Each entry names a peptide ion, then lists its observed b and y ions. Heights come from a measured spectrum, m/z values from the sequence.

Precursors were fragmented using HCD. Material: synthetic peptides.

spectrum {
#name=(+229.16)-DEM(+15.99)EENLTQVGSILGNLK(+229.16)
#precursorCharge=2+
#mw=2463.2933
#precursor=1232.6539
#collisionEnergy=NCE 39
               No.               mass relative abundance                ion
===========================================================================
                 1            345.197               76.0                 b1
                 2            376.276              100.0                 y1
                 3            474.240               60.0                 b2
                 4            489.360               46.0                 y2
                 5            603.403               34.0                 y3
                 6            621.275                8.0                 b3
                 7            660.424               89.0                 y4
                 8            750.318               11.0                 b4
                 9            773.508               58.0                 y5
                10            879.360               14.0                 b5
                11            886.592               14.0                 y6
                12            973.624               15.0                 y7
                13            993.403               23.0                 b6
                14           1030.646               62.0                 y8
                15           1106.487               16.0                 b7
                16           1129.714               28.0                 y9
                17           1257.773               13.0                y10
                18           1358.820               16.0                y11
}

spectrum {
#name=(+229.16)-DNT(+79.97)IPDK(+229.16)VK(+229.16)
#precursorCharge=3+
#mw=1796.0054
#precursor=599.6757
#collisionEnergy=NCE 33
               No.               mass relative abundance                ion
===========================================================================
                 1            345.197               15.0                 b1
                 2            376.276               11.0                 y1
                 3            416.805               85.0               y3++
                 4            459.240                6.0                 b2
                 5            474.318                3.0               y4++
                 6            475.344                4.0                 y2
                 7            522.845              100.0               y5++
                 8            579.387               86.0               y6++
                 9            640.254                3.0                 b3
                10            661.841                2.0               b7++
                11            711.376                2.0               b8++
                12            726.915                3.0               y8++
                13            753.338                1.0                 b4
                14            965.418                4.0                 b6
                15           1044.682                3.0                 y5
}

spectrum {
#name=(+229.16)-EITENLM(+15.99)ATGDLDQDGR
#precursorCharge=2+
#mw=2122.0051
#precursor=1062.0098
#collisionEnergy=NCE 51
               No.               mass relative abundance                ion
===========================================================================
                 1            175.119               22.0                 y1
                 2            232.140              100.0                 y2
                 3            347.167                6.0                 y3
                 4            359.213               92.0                 b1
                 5            472.297               31.0                 b2
                 6            475.226               22.0                 y4
                 7            573.345               17.0                 b3
                 8            702.387               19.0                 b4
                 9            703.337               10.0                 y6
                10            816.430               15.0                 b5
                11            875.385                4.0                 y8
}

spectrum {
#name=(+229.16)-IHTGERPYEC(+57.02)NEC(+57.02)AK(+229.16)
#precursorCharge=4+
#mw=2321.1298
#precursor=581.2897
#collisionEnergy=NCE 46
               No.               mass relative abundance                ion
===========================================================================
                 1            240.660               11.0               b2++
                 2            291.184                6.0               b3++
                 3            304.175                2.0               y3++
                 4            319.695                3.0               b4++
                 5            343.254               52.0                 b1
                 6            376.276               95.0                 y1
                 7            384.216                4.0               b5++
                 8            438.233                3.0              b9+++
                 9            447.313              100.0                 y2
                10            462.267               10.0               b6++
                11            480.313               25.0                 b2
                12            510.793                4.0               b7++
                13            581.266                3.0             y12+++
                14            581.361                3.0                 b3
                15            592.325                9.0               b8++
                16            607.344               36.0                 y3
                17            638.382                3.0                 b4
                18            656.846               24.0               b9++
                19            736.386                5.0                 y4
                20            736.861                5.0              b10++
                21            767.425                8.0                 b5
                22            793.883                4.0              b11++
                23            858.404                2.0              b12++
                24            923.526                2.0                 b6
}

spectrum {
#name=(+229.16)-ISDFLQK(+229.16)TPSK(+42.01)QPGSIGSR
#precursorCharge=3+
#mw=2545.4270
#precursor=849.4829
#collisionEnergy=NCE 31
               No.               mass relative abundance                ion
===========================================================================
                 1            175.119               14.0                 y1
                 2            319.172               11.0                 y3
                 3            343.254               33.0                 b1
                 4            430.286                6.0                 b2
                 5            545.313               77.0                 b3
                 6            578.309               13.0              y11++
                 7            645.895               68.0               b7++
                 8            673.363               61.0                 y7
                 9            692.382               16.0                 b4
                10            696.419              100.0               b8++
                11            788.461               11.0              b10++
                12            801.421               15.0                 y8
                13            805.466               22.0                 b5
                14            807.462               15.0              y13++
                15            871.492               18.0              y14++
                16            873.514               21.0              b11++
                17            928.034               10.0              y15++
                18            933.524               14.0                 b6
                19            937.543               50.0              b12++
                20            971.527                9.0                 y9
                21           1001.568               51.0              y16++
                22           1058.559               13.0                y10
                23           1102.597               33.0              y18++
                24           1155.612               78.0                y11
                25           1186.665               11.0              b18++
                26           1256.659               17.0                y12
}

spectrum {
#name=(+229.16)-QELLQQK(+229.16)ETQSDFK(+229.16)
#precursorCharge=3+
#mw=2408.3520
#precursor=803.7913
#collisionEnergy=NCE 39
               No.               mass relative abundance                ion
===========================================================================
                 1            120.081                2.0         immonium F
                 2            358.229               58.0                 b1
                 3            376.276               41.0                 y1
                 4            487.271               82.0                 b2
                 5            523.344              100.0                 y2
                 6            600.355               57.0                 b3
                 7            638.371               12.0                 y3
                 8            663.911               12.0               b7++
                 9            713.440               34.0                 b4
                10            720.909                5.0               y8++
                11            725.403               23.0                 y4
                12            728.432               16.0               b8++
                13            778.956                5.0               b9++
                14            784.938                6.0               y9++
                15            841.498               20.0                 b5
                16            842.985                7.0              b10++
                17            848.967                7.0              y10++
                18            853.462               10.0                 y5
                19            886.501                3.0              b11++
                20            905.509                7.0              y11++
                21            944.015               21.0              b12++
                22            954.509               15.0                 y6
                23            962.051                5.0              y12++
                24            969.557               12.0                 b6
                25           1026.573                8.0              y13++
                26           1083.552                8.0                 y7
}

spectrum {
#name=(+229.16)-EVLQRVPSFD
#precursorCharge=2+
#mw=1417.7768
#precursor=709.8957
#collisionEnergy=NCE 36
               No.               mass relative abundance                ion
===========================================================================
                 1            134.045                3.0                 y1
                 2            281.113               29.0                 y2
                 3            359.213               67.0                 b1
                 4            368.145                8.0                 y3
                 5            428.266              100.0               b5++
                 6            458.281               47.0                 b2
                 7            465.198               64.0                 y4
                 8            477.800               21.0               b6++
                 9            526.327               11.0               b7++
                10            564.266                6.0                 y5
                11            569.843               35.0               b8++
                12            571.365               46.0                 b3
                13            643.377               44.0               b9++
                14            699.424               27.0                 b4
                15            720.367                9.0                 y6
                16            848.426               11.0                 y7
                17            855.525               11.0                 b5
                18            954.593                6.0                 b6
                19            961.510               22.0                 y8
                20           1060.579               30.0                 y9
}

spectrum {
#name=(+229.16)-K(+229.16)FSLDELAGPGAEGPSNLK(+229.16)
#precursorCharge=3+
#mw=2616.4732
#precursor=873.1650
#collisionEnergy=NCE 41
               No.               mass relative abundance                ion
===========================================================================
                 1            294.218                3.0               b1++
                 2            367.752                4.0               b2++
                 3            376.276               43.0                 y1
                 4            394.247                2.0               y5++
                 5            411.268               10.0               b3++
                 6            467.810                5.0               b4++
                 7            489.360               20.0                 y2
                 8            525.323              100.0               b5++
                 9            587.428               16.0                 b1
                10            589.845               67.0               b6++
                11            599.835                2.0              y10++
                12            603.403               12.0                 y3
                13            646.387               20.0               b7++
                14            681.905                9.0               b8++
                15            690.435                9.0                 y4
                16            710.416                8.0               b9++
                17            734.497                5.0                 b2
                18            787.488               16.0                 y5
                19            821.529                5.0                 b3
                20            844.509               21.0                 y6
                21            934.613                3.0                 b4
                22            973.552                5.0                 y7
                23           1044.589                2.0                 y8
                24           1049.640               21.0                 b5
                25           1101.610                3.0                 y9
                26           1178.682               13.0                 b6
                27           1198.663                2.0                y10
                28           1255.684                2.0                y11
                29           1291.766                5.0                 b7
                30           1362.803                2.0                 b8
                31           1419.825                2.0                 b9
}

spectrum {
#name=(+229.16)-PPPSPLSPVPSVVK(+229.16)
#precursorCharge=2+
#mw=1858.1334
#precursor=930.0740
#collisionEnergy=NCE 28
               No.               mass relative abundance                ion
===========================================================================
                 1            327.223               17.0                 b1
                 2            376.276              100.0                 y1
                 3            424.276               11.0                 b2
                 4            475.344               32.0                 y2
                 5            574.413                8.0                 y3
                 6            608.361               60.0                 b4
                 7            758.497               99.0                 y5
                 8            766.966               38.0              y13++
                 9            818.497               29.0                 b6
                10            905.529               48.0                 b7
                11            954.619               49.0                 y7
                12           1041.651               28.0                 y8
                13           1101.651               48.0                 b9
                14           1251.787               31.0                y10
                15           1338.819                8.0                y11
                16           1384.804                8.0                b12
                17           1435.872               13.0                y12
                18           1483.872               16.0                b13
                19           1532.925               38.0                y13
}

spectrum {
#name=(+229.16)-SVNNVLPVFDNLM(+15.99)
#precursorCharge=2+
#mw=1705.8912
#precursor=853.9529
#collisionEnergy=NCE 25
               No.               mass relative abundance                ion
===========================================================================
                 1            166.053                7.0                 y1
                 2            279.137               12.0                 y2
                 3            393.180                4.0                 y3
                 4            508.207                4.0                 y4
                 5            644.357                5.0                 b4
                 6            655.276                6.0                 y5
                 7            743.425               21.0                 b5
                 8            851.397               30.0                 y7
                 9            856.509              100.0                 b6
                10            953.562                2.0                 b7
                11            964.481                5.0                 y8
                12           1052.630               20.0                 b8
                13           1199.699                8.0                 b9
                14           1314.725                5.0                b10
                15           1428.768                6.0                b11
                16           1541.853                3.0                b12
}

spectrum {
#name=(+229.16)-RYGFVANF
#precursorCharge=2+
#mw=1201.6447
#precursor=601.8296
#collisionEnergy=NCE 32
               No.               mass relative abundance                ion
===========================================================================
                 1            166.086               14.0                 y1
                 2            280.129               18.0                 y2
                 3            351.166                3.0                 y3
                 4            377.216               10.0               b4++
                 5            386.271                5.0                 b1
                 6            426.750               25.0               b5++
                 7            462.269               43.0               b6++
                 8            519.290              100.0               b7++
                 9            549.335                2.0                 b2
                10            606.356                2.0                 b3
                11            753.424                8.0                 b4
                12            852.493               13.0                 b5
                13            923.530               18.0                 b6
                14           1037.573                8.0                 b7
}

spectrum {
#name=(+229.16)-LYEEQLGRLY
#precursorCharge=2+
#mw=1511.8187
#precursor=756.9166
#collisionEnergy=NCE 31
               No.               mass relative abundance                ion
===========================================================================
                 1            182.081                5.0                 y1
                 2            295.165               12.0                 y2
                 3            343.254               52.0                 b1
                 4            451.266                4.0                 y3
                 5            506.318               20.0                 b2
                 6            508.288               10.0                 y4
                 7            609.838               85.0               b8++
                 8            621.372                9.0                 y5
                 9            635.360               39.0                 b3
                10            666.380               24.0               b9++
                11            749.430               39.0                 y6
                12            764.403               55.0                 b4
                13            878.473               38.0                 y7
                14            892.461               76.0                 b5
                15           1005.545               25.0                 b6
                16           1007.516               33.0                 y8
                17           1062.567               19.0                 b7
                18           1170.579              100.0                 y9
}

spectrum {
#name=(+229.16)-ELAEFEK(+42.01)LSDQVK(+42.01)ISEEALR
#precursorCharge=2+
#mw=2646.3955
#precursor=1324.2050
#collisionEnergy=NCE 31
               No.               mass relative abundance                ion
===========================================================================
                 1            175.119               37.0                 y1
                 2            288.203                9.0                 y2
                 3            359.213               63.0                 b1
                 4            472.297               66.0                 b2
                 5            488.283               21.0                 y4
                 6            543.334               64.0                 b3
                 7            617.325                9.0                 y5
                 8            672.377              100.0                 b4
                 9            704.357               58.0                 y6
                10            817.441               21.0                 y7
                11            819.445               46.0                 b5
                12            948.488               63.0                 b6
                13           1086.615               13.0                 y9
                14           1118.593               56.0                 b7
                15           1214.674               47.0                y10
                16           1231.677               36.0                 b8
                17           1318.709               12.0                 b9
                18           1329.701               15.0                y11
                19           1416.733               38.0                y12
                20           1433.736               13.0                b10
                21           1529.817               17.0                y13
}